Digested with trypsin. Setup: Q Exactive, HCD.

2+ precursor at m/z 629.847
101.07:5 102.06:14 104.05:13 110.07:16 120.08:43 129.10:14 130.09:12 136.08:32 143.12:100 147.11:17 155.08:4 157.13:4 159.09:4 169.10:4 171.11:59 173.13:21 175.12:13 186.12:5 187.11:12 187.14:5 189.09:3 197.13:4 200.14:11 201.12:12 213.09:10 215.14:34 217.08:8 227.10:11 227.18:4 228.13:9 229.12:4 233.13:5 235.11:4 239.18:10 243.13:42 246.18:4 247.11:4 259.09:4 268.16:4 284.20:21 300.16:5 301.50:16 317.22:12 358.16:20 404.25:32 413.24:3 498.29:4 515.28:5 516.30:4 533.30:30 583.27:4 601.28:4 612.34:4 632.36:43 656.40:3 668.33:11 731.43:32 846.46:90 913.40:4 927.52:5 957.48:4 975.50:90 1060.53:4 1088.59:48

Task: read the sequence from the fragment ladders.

Neutral mass 1257.679 Da (precursor m/z 629.847, 2+).

y-ion series, C-terminus onward, starting at 19.018 (water plus a proton):
y1 147.11: +128.09 = K
y2 246.18: +99.07 = V
y3 317.22: +71.04 = A
y4 404.25: +87.03 = S
y5 533.30: +129.05 = E
y6 632.36: +99.06 = V
y7 731.43: +99.07 = V
y8 846.46: +115.03 = D
y9 975.50: +129.04 = E
y10 1088.59: +113.09 = L/I
From the last y ion to the intact peptide (MH+): 170.10 = a gap that may be A + V, or G + L/I (this step gives no order)

With a proton (1.007) as the starting point, the b ladder from the N-terminus reads:
b2 171.11: +170.10 = a gap that may be A + V, or G + L/I (this step gives no order)
b3 284.20: +113.09 = L/I
b4 413.24: +129.04 = E

So far the sequence reads [170.10]LEDVVESAVK, with masses in place of the unread parts. L = Leu or Ile.

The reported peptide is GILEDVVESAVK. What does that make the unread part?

170.10 = GI (calculated 170.106)
Whole peptide: calculated 1257.682 Da, measured 1257.679.

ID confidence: 99%
Identified fragments: y1 = 147.11 | y2 = 246.18 | y3 = 317.22 | y4 = 404.25 | y5 = 533.30 | y6 = 632.36 | y7 = 731.43 | y8 = 846.46 | y9 = 975.50 | y10 = 1088.59 | b2 = 171.11 | b3 = 284.20 | b4 = 413.24 | y1-H2O = 129.10 | y1-NH3 = 130.09 | y5-H2O = 515.28 | y9-H2O = 957.48 | a2 = 143.12 | int(ES-CO) = 189.09 | int(VE-CO) = 201.12 | int(LE-CO) = 215.14 | int(ES) = 217.08 | int(IL) = 227.18 | int(VE) = 229.12 | int(LE) = 243.13 | int(LED) = 358.16 | imm E = 102.06